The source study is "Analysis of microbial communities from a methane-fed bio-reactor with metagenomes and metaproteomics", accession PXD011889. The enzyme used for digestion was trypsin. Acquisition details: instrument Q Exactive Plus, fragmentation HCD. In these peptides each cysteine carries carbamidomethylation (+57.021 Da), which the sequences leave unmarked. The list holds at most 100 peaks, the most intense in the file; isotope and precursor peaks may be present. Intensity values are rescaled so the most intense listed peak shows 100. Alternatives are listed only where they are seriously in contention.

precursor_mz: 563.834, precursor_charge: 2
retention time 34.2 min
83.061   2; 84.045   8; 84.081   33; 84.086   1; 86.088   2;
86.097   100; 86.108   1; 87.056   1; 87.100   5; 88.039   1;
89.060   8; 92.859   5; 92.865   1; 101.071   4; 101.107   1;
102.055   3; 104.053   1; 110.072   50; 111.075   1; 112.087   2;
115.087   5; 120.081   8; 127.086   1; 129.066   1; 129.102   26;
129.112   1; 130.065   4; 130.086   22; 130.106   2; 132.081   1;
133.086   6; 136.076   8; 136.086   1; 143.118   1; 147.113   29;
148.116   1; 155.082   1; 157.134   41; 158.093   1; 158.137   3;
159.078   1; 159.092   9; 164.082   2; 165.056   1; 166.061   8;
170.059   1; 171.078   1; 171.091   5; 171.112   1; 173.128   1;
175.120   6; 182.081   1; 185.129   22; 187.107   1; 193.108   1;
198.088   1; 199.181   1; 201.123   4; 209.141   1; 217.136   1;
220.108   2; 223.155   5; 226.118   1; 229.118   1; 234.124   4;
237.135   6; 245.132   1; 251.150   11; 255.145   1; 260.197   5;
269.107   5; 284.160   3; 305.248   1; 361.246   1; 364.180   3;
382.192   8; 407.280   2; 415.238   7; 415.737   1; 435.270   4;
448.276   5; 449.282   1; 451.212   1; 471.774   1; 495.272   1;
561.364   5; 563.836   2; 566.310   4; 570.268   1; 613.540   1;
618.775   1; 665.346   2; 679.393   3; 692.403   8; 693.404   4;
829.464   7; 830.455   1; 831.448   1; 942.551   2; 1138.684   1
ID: AILHMLSTLK (prob. 99%)
Formula: C51H91N13O13S; Matched intensity: 74%; Bond coverage: 8 of 9
Fragment assignments:
84.081,immonium K-NH3
86.097,immonium L/I
87.100,immonium L/I 13C
101.107,immonium K
104.053,immonium M
110.072,immonium H
111.075,immonium H 13C
129.102,y1-H2O
130.086,y1-NH3
147.113,y1
148.116,y1 13C
157.134,a2
158.137,a2 13C
173.128,LS-CO internal
185.129,b2
201.123,LS internal
217.136,ML-CO internal
223.155,LH-CO internal
245.132,ML internal
251.150,LH internal
260.197,y2
269.107,HM internal
361.246,y3
382.192,LHM internal
407.280,a4
415.238,y7²⁺
415.737,y7²⁺ 13C
435.270,b4
448.276,y4
449.282,y4 13C
471.774,y8²⁺
495.272,ILHM internal
561.364,y5
563.836,parent²⁺
566.310,b5
679.393,b6
692.403,y6
693.404,y6 13C
829.464,y7
942.551,y8